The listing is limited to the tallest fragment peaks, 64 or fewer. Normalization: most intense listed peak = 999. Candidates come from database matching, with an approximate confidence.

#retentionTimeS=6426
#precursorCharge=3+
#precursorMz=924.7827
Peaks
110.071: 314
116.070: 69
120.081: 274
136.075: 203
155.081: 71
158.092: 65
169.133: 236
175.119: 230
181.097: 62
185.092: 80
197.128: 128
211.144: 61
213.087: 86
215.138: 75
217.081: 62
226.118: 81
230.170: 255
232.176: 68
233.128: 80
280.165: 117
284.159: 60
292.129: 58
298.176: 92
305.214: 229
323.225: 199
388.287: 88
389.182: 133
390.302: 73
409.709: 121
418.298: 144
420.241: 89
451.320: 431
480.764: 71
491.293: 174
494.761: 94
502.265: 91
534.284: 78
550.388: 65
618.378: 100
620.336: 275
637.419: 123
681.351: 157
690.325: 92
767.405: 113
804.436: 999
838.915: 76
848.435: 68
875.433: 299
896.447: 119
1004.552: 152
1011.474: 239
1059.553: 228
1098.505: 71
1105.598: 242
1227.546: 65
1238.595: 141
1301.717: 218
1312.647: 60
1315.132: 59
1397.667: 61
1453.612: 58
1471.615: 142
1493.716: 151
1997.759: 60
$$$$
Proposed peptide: [TMTpro]-WEFEDSEEDPVTSIPYQLQR
P(correct): 0.99
Monoisotopic mass: 2771.3251 Da
Matched intensity: 46%
Protein's organism: Mus musculus
Precursor neutral mass: 2771.326 Da
Residues whose order the peaks leave open: E8-D9, P10-V11, S13-I14, P15-Q19
Explained peaks: 120.081 is F immonium, 136.075 is Y immonium, 158.092 is y1-NH3, 175.119 is y1, 280.165 is int PVT-H2O, 298.176 is int PVT, 305.214 is cleaved tag, 389.182 is int PYQ, 491.293 is b1, 502.265 is int IPYQ, 620.336 is b2, 767.405 is b3, 804.436 is y6, 896.447 is b4, 1004.552 is y8, 1011.474 is b5, 1098.505 is b6, 1105.598 is y9, 1227.546 is b7, 1301.717 is y11, 1453.612 is b9-H2O, 1471.615 is b9

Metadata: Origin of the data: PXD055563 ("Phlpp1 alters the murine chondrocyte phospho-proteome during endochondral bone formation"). Origin (species): Mus musculus. Sample conditions: material: chondrocytes; extract: total protein (unenriched); fraction: 05. The protease used was trypsin. The spectra were recorded on Orbitrap Fusion Lumos.